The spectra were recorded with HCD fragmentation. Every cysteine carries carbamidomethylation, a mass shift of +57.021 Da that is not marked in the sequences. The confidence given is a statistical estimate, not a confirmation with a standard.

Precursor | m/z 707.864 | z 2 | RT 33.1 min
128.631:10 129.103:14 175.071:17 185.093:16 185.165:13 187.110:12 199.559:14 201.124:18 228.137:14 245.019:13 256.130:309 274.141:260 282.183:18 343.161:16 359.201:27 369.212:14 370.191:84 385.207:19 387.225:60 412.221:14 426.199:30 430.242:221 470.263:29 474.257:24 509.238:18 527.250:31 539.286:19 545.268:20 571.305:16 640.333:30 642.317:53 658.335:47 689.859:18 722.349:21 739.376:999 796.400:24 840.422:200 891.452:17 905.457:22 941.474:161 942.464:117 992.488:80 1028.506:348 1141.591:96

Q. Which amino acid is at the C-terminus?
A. Arginine, symbol R.

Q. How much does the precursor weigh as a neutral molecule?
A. 1413.713 Da, where the mass equals 2 times (m/z − 1.00728).

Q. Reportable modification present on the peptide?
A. No, none to report.

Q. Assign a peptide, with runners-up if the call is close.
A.
1. SSVLSTTPPDAPSR (0.99)

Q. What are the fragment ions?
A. 359.201: y3+, 430.242: y4+, 545.268: y5+, 642.317: y6+, 739.376: y7+, 370.191: y7++, 840.422: y8+, 941.474: y9+, 1028.506: y10+, 1141.591: y11+, 571.305: y11++, 175.071: b2+, 274.141: b3+, 387.225: b4+, 474.257: b5+, 722.349: y7-NH3+, 256.130: b3-H2O+, 369.212: b4-H2O+, 658.335: b7-H2O+, 185.093: int PS, 187.110: int SV, 201.124: int LS

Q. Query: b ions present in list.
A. b2, b3, b4 and b5.